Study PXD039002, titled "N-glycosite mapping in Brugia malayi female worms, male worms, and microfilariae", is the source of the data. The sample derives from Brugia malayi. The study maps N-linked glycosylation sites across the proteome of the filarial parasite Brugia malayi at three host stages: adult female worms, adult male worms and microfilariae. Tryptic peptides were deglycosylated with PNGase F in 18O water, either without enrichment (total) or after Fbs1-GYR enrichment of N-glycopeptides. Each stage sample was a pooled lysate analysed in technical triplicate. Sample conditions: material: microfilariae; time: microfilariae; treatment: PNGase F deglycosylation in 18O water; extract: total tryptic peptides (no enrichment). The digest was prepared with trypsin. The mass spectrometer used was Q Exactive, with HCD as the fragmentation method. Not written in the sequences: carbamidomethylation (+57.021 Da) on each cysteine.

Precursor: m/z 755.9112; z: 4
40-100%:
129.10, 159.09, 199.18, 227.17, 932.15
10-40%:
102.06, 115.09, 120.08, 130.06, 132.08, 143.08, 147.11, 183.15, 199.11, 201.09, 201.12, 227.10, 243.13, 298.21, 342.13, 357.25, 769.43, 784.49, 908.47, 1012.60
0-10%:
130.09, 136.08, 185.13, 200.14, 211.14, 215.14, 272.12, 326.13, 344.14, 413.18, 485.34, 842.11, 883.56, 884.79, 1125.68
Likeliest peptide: LLAAEADKLENSIDPEWLEVDIAKPIK
ID confidence: 90%
Modified residues: none
Precursor error: +1.3 ppm
Intensity explained: 93%
Cleavages seen: 11 of 26
Measured neutral mass: 3019.616 Da
Stretches of unproven order: E5-D14, P15-W17, D21-A23, P25-I26
Explained peaks: immonium E 102.06; AA-CO internal 115.09; y1-H2O 129.10; y1-NH3 130.09; AA internal 143.08; y1 147.11; immonium W 159.09; PI-CO internal 183.15; LA internal 185.13; PE-CO internal 199.11; a2 199.18; AK internal 200.14; AE internal 201.09; SI internal 201.12; PI internal 211.14; LE-CO internal 215.14; PE internal 227.10; b2 227.17; LE internal 243.13; AAE internal 272.12; b3 298.21; EVD-H2O internal 326.13; DPE internal 342.13; EVD internal 344.14; y3 357.25; PEW internal 413.18; y4 485.34; y13++ 769.43; y7 784.49; y8 883.56; y23+++ 884.79; y24+++ 908.47; y25+++ 932.15; y9 1012.60; y10 1125.68